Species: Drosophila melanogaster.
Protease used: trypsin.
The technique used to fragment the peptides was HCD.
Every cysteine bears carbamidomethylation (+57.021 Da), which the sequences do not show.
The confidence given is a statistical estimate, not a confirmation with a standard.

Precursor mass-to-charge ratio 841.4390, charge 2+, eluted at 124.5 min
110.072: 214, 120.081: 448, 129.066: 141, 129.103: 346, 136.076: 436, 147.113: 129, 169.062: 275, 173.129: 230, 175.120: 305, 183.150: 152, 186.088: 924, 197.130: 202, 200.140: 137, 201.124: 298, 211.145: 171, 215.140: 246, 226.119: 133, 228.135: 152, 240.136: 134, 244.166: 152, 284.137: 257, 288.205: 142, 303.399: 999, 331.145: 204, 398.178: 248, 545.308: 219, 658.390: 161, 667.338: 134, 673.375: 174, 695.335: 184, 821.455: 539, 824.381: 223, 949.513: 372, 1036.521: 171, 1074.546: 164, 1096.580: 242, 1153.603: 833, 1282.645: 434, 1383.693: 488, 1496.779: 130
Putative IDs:
1. GQLTEGFQYIQELR: confident, 99%
Modified residues: none
Chemical formula: C75H116N20O24
Intensity explained: 55%
Bond coverage: 11 of 13
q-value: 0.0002
Specificity: one end was not made by the enzyme
Fragment assignments: {"120.081": "Imm-F", "136.076": "Imm-Y", "169.062": "b2-NH3+", "175.120": "y1+", "186.088": "b2+", "197.130": "int LT-H2O", "215.140": "int LT", "288.205": "y2+", "545.308": "y4+", "658.390": "y5+", "821.455": "y6+", "949.513": "y7+", "1096.580": "y8+", "1153.603": "y9+", "1282.645": "y10+", "1383.693": "y11+", "1496.779": "y12+"}